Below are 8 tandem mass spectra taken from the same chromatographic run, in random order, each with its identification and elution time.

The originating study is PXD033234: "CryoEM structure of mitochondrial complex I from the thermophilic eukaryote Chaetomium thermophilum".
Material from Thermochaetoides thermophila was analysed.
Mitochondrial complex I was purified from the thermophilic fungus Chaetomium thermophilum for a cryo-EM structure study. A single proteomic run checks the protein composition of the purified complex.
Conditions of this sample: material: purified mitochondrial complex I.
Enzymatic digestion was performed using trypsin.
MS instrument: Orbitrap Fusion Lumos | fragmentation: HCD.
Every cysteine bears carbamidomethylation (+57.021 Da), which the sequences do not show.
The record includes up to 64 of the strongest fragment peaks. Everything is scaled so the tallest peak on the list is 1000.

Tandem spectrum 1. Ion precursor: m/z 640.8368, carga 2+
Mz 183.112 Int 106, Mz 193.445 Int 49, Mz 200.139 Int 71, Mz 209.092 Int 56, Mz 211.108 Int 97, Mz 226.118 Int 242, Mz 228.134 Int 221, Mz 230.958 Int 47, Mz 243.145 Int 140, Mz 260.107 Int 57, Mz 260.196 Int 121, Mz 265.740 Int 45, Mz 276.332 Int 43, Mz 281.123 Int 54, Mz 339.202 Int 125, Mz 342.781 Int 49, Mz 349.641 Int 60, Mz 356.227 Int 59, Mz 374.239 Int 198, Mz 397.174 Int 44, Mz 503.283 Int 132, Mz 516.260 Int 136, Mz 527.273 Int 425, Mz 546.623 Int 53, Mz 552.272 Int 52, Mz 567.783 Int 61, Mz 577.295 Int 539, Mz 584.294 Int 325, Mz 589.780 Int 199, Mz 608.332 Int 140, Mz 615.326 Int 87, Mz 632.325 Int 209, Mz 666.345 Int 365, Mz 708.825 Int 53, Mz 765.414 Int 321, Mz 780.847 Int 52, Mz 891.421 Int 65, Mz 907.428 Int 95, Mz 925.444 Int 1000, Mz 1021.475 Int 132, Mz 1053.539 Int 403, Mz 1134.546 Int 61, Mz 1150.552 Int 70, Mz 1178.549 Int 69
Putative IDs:
  LNKCVYENLK (almost certain, 99%)
Peaks accounted for:
Mz 183.112 Int 106 [n/a], Mz 193.445 Int 49 [n/a], Mz 200.139 Int 71 [a2], Mz 209.092 Int 56 [n/a], Mz 211.108 Int 97 [b2-NH3], Mz 226.118 Int 242 [n/a], Mz 228.134 Int 221 [b2], Mz 230.958 Int 47 [n/a], Mz 243.145 Int 140 [int. NK], Mz 260.107 Int 57 [int. CV], Mz 260.196 Int 121 [y2], Mz 265.740 Int 45 [n/a], Mz 276.332 Int 43 [n/a], Mz 281.123 Int 54 [n/a], Mz 339.202 Int 125 [b3-NH3], Mz 342.781 Int 49 [n/a], Mz 349.641 Int 60 [n/a], Mz 356.227 Int 59 [b3], Mz 374.239 Int 198 [y3], Mz 397.174 Int 44 [n/a], Mz 503.283 Int 132 [y4], Mz 516.260 Int 136 [b4], Mz 527.273 Int 425 [y8++], Mz 546.623 Int 53 [n/a], Mz 552.272 Int 52 [n/a], Mz 567.783 Int 61 [b9++], Mz 577.295 Int 539 [n/a], Mz 584.294 Int 325 [y9++], Mz 589.780 Int 199 [n/a], Mz 608.332 Int 140 [n/a], Mz 615.326 Int 87 [b5], Mz 632.325 Int 209 [prec-NH3++], Mz 666.345 Int 365 [y5], Mz 708.825 Int 53 [n/a], Mz 765.414 Int 321 [y6], Mz 780.847 Int 52 [n/a], Mz 891.421 Int 65 [n/a], Mz 907.428 Int 95 [b7], Mz 925.444 Int 1000 [y7], Mz 1021.475 Int 132 [b8], Mz 1053.539 Int 403 [y8], Mz 1134.546 Int 61 [n/a], Mz 1150.552 Int 70 [y9-NH3], Mz 1178.549 Int 69 [n/a]
Recorded at 26.2 min

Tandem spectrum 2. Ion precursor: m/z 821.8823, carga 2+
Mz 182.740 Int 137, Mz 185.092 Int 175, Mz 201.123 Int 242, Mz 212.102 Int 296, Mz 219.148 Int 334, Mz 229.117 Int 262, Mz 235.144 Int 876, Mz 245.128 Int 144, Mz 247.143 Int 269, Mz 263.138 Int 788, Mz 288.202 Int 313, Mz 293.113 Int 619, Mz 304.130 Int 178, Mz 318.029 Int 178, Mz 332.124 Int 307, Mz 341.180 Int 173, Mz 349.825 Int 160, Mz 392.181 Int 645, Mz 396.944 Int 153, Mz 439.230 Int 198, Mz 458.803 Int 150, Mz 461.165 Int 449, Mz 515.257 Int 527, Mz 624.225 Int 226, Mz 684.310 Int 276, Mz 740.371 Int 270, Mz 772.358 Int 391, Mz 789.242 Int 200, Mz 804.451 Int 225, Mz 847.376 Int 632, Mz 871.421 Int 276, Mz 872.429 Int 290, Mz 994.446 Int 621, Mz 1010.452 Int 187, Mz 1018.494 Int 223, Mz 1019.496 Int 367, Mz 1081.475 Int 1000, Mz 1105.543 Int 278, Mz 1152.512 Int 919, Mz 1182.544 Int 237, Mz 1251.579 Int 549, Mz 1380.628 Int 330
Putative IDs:
  VYEVASFYTMYNR (almost certain, 99%)
Peaks accounted for:
Mz 182.740 Int 137 [n/a], Mz 185.092 Int 175 [n/a], Mz 201.123 Int 242 [int. EV-CO], Mz 212.102 Int 296 [n/a], Mz 219.148 Int 334 [n/a], Mz 229.117 Int 262 [int. EV], Mz 235.144 Int 876 [a2], Mz 245.128 Int 144 [b2-H2O], Mz 247.143 Int 269 [n/a], Mz 263.138 Int 788 [b2], Mz 288.202 Int 313 [n/a], Mz 293.113 Int 619 [int. YE], Mz 304.130 Int 178 [n/a], Mz 318.029 Int 178 [n/a], Mz 332.124 Int 307 [n/a], Mz 341.180 Int 173 [n/a], Mz 349.825 Int 160 [n/a], Mz 392.181 Int 645 [b3], Mz 396.944 Int 153 [n/a], Mz 439.230 Int 198 [n/a], Mz 458.803 Int 150 [n/a], Mz 461.165 Int 449 [n/a], Mz 515.257 Int 527 [n/a], Mz 624.225 Int 226 [n/a], Mz 684.310 Int 276 [y5], Mz 740.371 Int 270 [n/a], Mz 772.358 Int 391 [n/a], Mz 789.242 Int 200 [n/a], Mz 804.451 Int 225 [n/a], Mz 847.376 Int 632 [y6], Mz 871.421 Int 276 [n/a], Mz 872.429 Int 290 [n/a], Mz 994.446 Int 621 [y7], Mz 1010.452 Int 187 [n/a], Mz 1018.494 Int 223 [n/a], Mz 1019.496 Int 367 [n/a], Mz 1081.475 Int 1000 [y8], Mz 1105.543 Int 278 [n/a], Mz 1152.512 Int 919 [y9], Mz 1182.544 Int 237 [n/a], Mz 1251.579 Int 549 [y10], Mz 1380.628 Int 330 [y11]
Recorded at 40.6 min

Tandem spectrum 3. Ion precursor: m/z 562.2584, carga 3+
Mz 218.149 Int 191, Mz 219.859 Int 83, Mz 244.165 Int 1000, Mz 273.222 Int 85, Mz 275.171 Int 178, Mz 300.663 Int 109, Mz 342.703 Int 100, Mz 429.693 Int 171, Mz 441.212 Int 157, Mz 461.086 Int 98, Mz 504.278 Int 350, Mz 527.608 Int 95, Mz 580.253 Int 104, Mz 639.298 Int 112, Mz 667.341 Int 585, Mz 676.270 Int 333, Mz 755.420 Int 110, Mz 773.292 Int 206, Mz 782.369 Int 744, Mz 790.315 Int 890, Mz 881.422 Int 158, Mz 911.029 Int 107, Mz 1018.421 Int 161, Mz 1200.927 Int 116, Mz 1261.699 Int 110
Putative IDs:
  SMRADDNLDYTQGAK (almost certain, 99%)
Peaks accounted for:
Mz 218.149 Int 191 [y2], Mz 219.859 Int 83 [n/a], Mz 244.165 Int 1000 [n/a], Mz 273.222 Int 85 [n/a], Mz 275.171 Int 178 [y3], Mz 300.663 Int 109 [n/a], Mz 342.703 Int 100 [n/a], Mz 429.693 Int 171 [n/a], Mz 441.212 Int 157 [n/a], Mz 461.086 Int 98 [n/a], Mz 504.278 Int 350 [y5], Mz 527.608 Int 95 [n/a], Mz 580.253 Int 104 [n/a], Mz 639.298 Int 112 [n/a], Mz 667.341 Int 585 [y6], Mz 676.270 Int 333 [b6], Mz 755.420 Int 110 [n/a], Mz 773.292 Int 206 [b7-NH3], Mz 782.369 Int 744 [y7], Mz 790.315 Int 890 [b7], Mz 881.422 Int 158 [n/a], Mz 911.029 Int 107 [n/a], Mz 1018.421 Int 161 [b9], Mz 1200.927 Int 116 [n/a], Mz 1261.699 Int 110 [n/a]
Recorded at 26.1 min

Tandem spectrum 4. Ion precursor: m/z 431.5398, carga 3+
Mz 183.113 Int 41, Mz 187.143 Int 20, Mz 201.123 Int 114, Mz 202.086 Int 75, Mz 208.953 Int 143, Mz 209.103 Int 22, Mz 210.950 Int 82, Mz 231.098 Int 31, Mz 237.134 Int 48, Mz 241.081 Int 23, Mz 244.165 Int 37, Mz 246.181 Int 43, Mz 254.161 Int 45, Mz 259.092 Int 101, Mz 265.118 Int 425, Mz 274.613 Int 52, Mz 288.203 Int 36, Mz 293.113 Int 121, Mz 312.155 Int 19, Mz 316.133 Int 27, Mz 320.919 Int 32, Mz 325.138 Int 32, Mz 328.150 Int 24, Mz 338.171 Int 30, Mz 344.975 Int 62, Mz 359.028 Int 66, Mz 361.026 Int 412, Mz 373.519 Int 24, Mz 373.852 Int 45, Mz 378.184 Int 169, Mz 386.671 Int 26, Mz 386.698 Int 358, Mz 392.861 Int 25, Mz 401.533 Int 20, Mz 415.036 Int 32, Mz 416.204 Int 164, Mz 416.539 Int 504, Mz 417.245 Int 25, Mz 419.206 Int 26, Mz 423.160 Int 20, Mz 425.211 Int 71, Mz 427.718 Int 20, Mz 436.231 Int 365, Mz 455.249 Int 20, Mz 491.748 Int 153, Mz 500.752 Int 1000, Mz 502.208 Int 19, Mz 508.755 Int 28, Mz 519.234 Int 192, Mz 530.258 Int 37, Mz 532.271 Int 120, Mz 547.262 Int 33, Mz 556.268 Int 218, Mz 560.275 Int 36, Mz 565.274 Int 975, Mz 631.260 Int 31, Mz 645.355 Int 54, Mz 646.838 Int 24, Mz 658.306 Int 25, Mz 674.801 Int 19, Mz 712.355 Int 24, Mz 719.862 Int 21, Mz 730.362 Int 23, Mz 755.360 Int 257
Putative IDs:
  YEEVPRPSCR (almost certain, 99%)
Peaks accounted for:
Mz 183.113 Int 41 [n/a], Mz 187.143 Int 20 [n/a], Mz 201.123 Int 114 [n/a], Mz 202.086 Int 75 [n/a], Mz 208.953 Int 143 [n/a], Mz 209.103 Int 22 [n/a], Mz 210.950 Int 82 [n/a], Mz 231.098 Int 31 [int. EE-CO], Mz 237.134 Int 48 [n/a], Mz 241.081 Int 23 [int. EE-H2O], Mz 244.165 Int 37 [n/a], Mz 246.181 Int 43 [n/a], Mz 254.161 Int 45 [int. PR], Mz 259.092 Int 101 [int. EE], Mz 265.118 Int 425 [a2], Mz 274.613 Int 52 [n/a], Mz 288.203 Int 36 [n/a], Mz 293.113 Int 121 [b2], Mz 312.155 Int 19 [n/a], Mz 316.133 Int 27 [n/a], Mz 320.919 Int 32 [n/a], Mz 325.138 Int 32 [n/a], Mz 328.150 Int 24 [n/a], Mz 338.171 Int 30 [y5++], Mz 344.975 Int 62 [n/a], Mz 359.028 Int 66 [n/a], Mz 361.026 Int 412 [n/a], Mz 373.519 Int 24 [n/a], Mz 373.852 Int 45 [n/a], Mz 378.184 Int 169 [y6-NH3++], Mz 386.671 Int 26 [n/a], Mz 386.698 Int 358 [y6++], Mz 392.861 Int 25 [n/a], Mz 401.533 Int 20 [n/a], Mz 415.036 Int 32 [n/a], Mz 416.204 Int 164 [n/a], Mz 416.539 Int 504 [n/a], Mz 417.245 Int 25 [n/a], Mz 419.206 Int 26 [n/a], Mz 423.160 Int 20 [n/a], Mz 425.211 Int 71 [n/a], Mz 427.718 Int 20 [y7-NH3++], Mz 436.231 Int 365 [y7++], Mz 455.249 Int 20 [n/a], Mz 491.748 Int 153 [y8-H2O++], Mz 500.752 Int 1000 [y8++], Mz 502.208 Int 19 [y4-NH3], Mz 508.755 Int 28 [n/a], Mz 519.234 Int 192 [y4], Mz 530.258 Int 37 [n/a], Mz 532.271 Int 120 [n/a], Mz 547.262 Int 33 [n/a], Mz 556.268 Int 218 [y9-H2O++], Mz 560.275 Int 36 [n/a], Mz 565.274 Int 975 [y9++], Mz 631.260 Int 31 [n/a], Mz 645.355 Int 54 [n/a], Mz 646.838 Int 24 [n/a], Mz 658.306 Int 25 [y5-NH3], Mz 674.801 Int 19 [n/a], Mz 712.355 Int 24 [n/a], Mz 719.862 Int 21 [n/a], Mz 730.362 Int 23 [n/a], Mz 755.360 Int 257 [y6-NH3]
Recorded at 23.7 min

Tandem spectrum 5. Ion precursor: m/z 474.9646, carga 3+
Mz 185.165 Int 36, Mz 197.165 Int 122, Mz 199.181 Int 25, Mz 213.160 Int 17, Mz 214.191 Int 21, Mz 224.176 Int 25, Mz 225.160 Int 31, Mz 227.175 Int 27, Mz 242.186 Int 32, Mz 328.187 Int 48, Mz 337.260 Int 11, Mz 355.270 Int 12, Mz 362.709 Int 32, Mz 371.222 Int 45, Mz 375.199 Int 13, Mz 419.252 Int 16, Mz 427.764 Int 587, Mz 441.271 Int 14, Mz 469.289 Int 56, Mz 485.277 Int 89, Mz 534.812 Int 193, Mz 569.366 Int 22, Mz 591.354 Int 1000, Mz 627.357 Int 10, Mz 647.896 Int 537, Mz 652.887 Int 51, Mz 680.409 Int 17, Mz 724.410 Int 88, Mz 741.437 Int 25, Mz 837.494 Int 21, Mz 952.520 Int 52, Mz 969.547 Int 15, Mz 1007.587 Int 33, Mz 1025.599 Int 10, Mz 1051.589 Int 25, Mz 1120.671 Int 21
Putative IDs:
  KILVDLPLRAER (almost certain, 99%)
Peaks accounted for:
Mz 185.165 Int 36 [int. LV-CO], Mz 197.165 Int 122 [n/a], Mz 199.181 Int 25 [int. IL-CO], Mz 213.160 Int 17 [int. LV], Mz 214.191 Int 21 [a2], Mz 224.176 Int 25 [b2-H2O], Mz 225.160 Int 31 [b2-NH3], Mz 227.175 Int 27 [int. IL], Mz 242.186 Int 32 [b2], Mz 328.187 Int 48 [int. LVD], Mz 337.260 Int 11 [b3-H2O], Mz 355.270 Int 12 [b3], Mz 362.709 Int 32 [y6-NH3++], Mz 371.222 Int 45 [y6++], Mz 375.199 Int 13 [y3], Mz 419.252 Int 16 [y7-NH3++], Mz 427.764 Int 587 [y7++], Mz 441.271 Int 14 [int. ILVD], Mz 469.289 Int 56 [prec-NH3+++], Mz 485.277 Int 89 [y8++], Mz 534.812 Int 193 [y9++], Mz 569.366 Int 22 [b5], Mz 591.354 Int 1000 [y10++], Mz 627.357 Int 10 [y5-NH3], Mz 647.896 Int 537 [y11++], Mz 652.887 Int 51 [n/a], Mz 680.409 Int 17 [n/a], Mz 724.410 Int 88 [y6-NH3], Mz 741.437 Int 25 [y6], Mz 837.494 Int 21 [y7-NH3], Mz 952.520 Int 52 [y8-NH3], Mz 969.547 Int 15 [y8], Mz 1007.587 Int 33 [n/a], Mz 1025.599 Int 10 [n/a], Mz 1051.589 Int 25 [y9-NH3], Mz 1120.671 Int 21 [n/a]
Recorded at 35.3 min

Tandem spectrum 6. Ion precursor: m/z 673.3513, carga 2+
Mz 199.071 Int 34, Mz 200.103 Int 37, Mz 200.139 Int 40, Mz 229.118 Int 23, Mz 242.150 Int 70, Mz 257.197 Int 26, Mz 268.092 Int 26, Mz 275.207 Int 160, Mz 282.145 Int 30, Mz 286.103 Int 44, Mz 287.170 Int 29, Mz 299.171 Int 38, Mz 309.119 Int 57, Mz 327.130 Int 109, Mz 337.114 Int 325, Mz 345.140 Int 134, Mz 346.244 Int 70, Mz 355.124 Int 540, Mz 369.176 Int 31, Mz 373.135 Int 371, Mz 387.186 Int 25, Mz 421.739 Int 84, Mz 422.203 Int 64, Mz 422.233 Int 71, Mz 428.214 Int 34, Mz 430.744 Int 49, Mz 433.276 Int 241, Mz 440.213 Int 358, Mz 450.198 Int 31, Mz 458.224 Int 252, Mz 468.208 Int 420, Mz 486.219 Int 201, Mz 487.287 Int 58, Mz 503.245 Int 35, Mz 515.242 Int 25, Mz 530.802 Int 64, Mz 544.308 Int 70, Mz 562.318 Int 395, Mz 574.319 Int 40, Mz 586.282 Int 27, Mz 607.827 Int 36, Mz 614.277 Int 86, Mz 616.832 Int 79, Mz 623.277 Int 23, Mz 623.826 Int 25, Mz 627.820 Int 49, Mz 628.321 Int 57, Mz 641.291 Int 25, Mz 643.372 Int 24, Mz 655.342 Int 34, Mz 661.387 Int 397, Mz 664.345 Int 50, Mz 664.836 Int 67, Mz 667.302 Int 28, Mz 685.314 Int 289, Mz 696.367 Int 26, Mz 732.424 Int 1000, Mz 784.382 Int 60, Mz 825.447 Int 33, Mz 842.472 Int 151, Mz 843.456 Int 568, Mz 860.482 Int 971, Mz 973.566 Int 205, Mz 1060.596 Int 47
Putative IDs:
  (pyro)-QSSSIQAVESAKK (almost certain, 99%)
Peaks accounted for:
Mz 199.071 Int 34 [b2], Mz 200.103 Int 37 [int. QA], Mz 200.139 Int 40 [int. AK], Mz 229.118 Int 23 [int. VE], Mz 242.150 Int 70 [int. IQ], Mz 257.197 Int 26 [y2-H2O], Mz 268.092 Int 26 [b3-H2O], Mz 275.207 Int 160 [y2], Mz 282.145 Int 30 [n/a], Mz 286.103 Int 44 [b3], Mz 287.170 Int 29 [int. SAK], Mz 299.171 Int 38 [int. QAV], Mz 309.119 Int 57 [n/a], Mz 327.130 Int 109 [n/a], Mz 337.114 Int 325 [n/a], Mz 345.140 Int 134 [a4], Mz 346.244 Int 70 [y3], Mz 355.124 Int 540 [b4-H2O], Mz 369.176 Int 31 [n/a], Mz 373.135 Int 371 [b4], Mz 387.186 Int 25 [int. AVES], Mz 421.739 Int 84 [y8-H2O++], Mz 422.203 Int 64 [n/a], Mz 422.233 Int 71 [y8-NH3++], Mz 428.214 Int 34 [int. QAVE], Mz 430.744 Int 49 [y8++], Mz 433.276 Int 241 [y4], Mz 440.213 Int 358 [n/a], Mz 450.198 Int 31 [n/a], Mz 458.224 Int 252 [a5], Mz 468.208 Int 420 [b5-H2O], Mz 486.219 Int 201 [b5], Mz 487.287 Int 58 [y9++], Mz 503.245 Int 35 [n/a], Mz 515.242 Int 25 [n/a], Mz 530.802 Int 64 [y10++], Mz 544.308 Int 70 [y5-H2O], Mz 562.318 Int 395 [y5], Mz 574.319 Int 40 [y11++], Mz 586.282 Int 27 [a6], Mz 607.827 Int 36 [n/a], Mz 614.277 Int 86 [b6], Mz 616.832 Int 79 [n/a], Mz 623.277 Int 23 [n/a], Mz 623.826 Int 25 [n/a], Mz 627.820 Int 49 [n/a], Mz 628.321 Int 57 [n/a], Mz 641.291 Int 25 [n/a], Mz 643.372 Int 24 [y6-H2O], Mz 655.342 Int 34 [n/a], Mz 661.387 Int 397 [y6], Mz 664.345 Int 50 [prec-H2O++], Mz 664.836 Int 67 [prec-NH3++], Mz 667.302 Int 28 [b7-H2O], Mz 685.314 Int 289 [b7], Mz 696.367 Int 26 [n/a], Mz 732.424 Int 1000 [y7], Mz 784.382 Int 60 [b8], Mz 825.447 Int 33 [n/a], Mz 842.472 Int 151 [y8-H2O], Mz 843.456 Int 568 [y8-NH3], Mz 860.482 Int 971 [y8], Mz 973.566 Int 205 [y9], Mz 1060.596 Int 47 [y10]
Recorded at 27.8 min

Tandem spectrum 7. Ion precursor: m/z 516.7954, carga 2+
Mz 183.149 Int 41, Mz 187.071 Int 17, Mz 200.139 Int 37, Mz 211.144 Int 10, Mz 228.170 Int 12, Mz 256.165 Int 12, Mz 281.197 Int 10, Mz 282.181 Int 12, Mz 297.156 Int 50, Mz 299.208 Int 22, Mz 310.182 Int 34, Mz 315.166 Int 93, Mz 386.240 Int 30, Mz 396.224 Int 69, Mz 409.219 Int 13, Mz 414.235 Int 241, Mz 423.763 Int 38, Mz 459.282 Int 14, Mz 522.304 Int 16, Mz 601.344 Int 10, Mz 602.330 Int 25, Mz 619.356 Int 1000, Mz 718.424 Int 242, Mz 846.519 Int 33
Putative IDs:
  DAKVPLAYR (almost certain, 99%)
Peaks accounted for:
Mz 183.149 Int 41 [int. PL-CO], Mz 187.071 Int 17 [b2], Mz 200.139 Int 37 [int. AK], Mz 211.144 Int 10 [int. PL], Mz 228.170 Int 12 [int. KV], Mz 256.165 Int 12 [n/a], Mz 281.197 Int 10 [n/a], Mz 282.181 Int 12 [int. PLA], Mz 297.156 Int 50 [b3-H2O], Mz 299.208 Int 22 [int. AKV], Mz 310.182 Int 34 [y5++], Mz 315.166 Int 93 [b3], Mz 386.240 Int 30 [a4], Mz 396.224 Int 69 [b4-H2O], Mz 409.219 Int 13 [y3], Mz 414.235 Int 241 [b4], Mz 423.763 Int 38 [y7++], Mz 459.282 Int 14 [y8++], Mz 522.304 Int 16 [y4], Mz 601.344 Int 10 [n/a], Mz 602.330 Int 25 [y5-NH3], Mz 619.356 Int 1000 [y5], Mz 718.424 Int 242 [y6], Mz 846.519 Int 33 [y7]
Recorded at 29.1 min

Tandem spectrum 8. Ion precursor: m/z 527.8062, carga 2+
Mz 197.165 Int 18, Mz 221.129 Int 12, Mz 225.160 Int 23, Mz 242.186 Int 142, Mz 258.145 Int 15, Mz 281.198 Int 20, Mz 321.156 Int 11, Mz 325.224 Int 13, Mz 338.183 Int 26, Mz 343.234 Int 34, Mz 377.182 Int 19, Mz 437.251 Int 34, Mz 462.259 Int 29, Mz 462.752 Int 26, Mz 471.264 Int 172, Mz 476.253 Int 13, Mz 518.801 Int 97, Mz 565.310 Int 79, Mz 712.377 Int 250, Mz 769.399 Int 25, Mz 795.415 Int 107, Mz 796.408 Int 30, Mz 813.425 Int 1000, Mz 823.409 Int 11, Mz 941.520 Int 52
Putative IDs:
  LKTFQVYR (almost certain, 99%)
Peaks accounted for:
Mz 197.165 Int 18 [n/a], Mz 221.129 Int 12 [n/a], Mz 225.160 Int 23 [b2-NH3], Mz 242.186 Int 142 [b2], Mz 258.145 Int 15 [n/a], Mz 281.198 Int 20 [n/a], Mz 321.156 Int 11 [y2-NH3], Mz 325.224 Int 13 [b3-H2O], Mz 338.183 Int 26 [y2], Mz 343.234 Int 34 [b3], Mz 377.182 Int 19 [int. TFQ], Mz 437.251 Int 34 [y3], Mz 462.259 Int 29 [y7-H2O++], Mz 462.752 Int 26 [y7-NH3++], Mz 471.264 Int 172 [y7++], Mz 476.253 Int 13 [int. TFQV], Mz 518.801 Int 97 [prec-H2O++], Mz 565.310 Int 79 [y4], Mz 712.377 Int 250 [y5], Mz 769.399 Int 25 [n/a], Mz 795.415 Int 107 [y6-H2O], Mz 796.408 Int 30 [n/a], Mz 813.425 Int 1000 [y6], Mz 823.409 Int 11 [n/a], Mz 941.520 Int 52 [y7]
Recorded at 28.7 min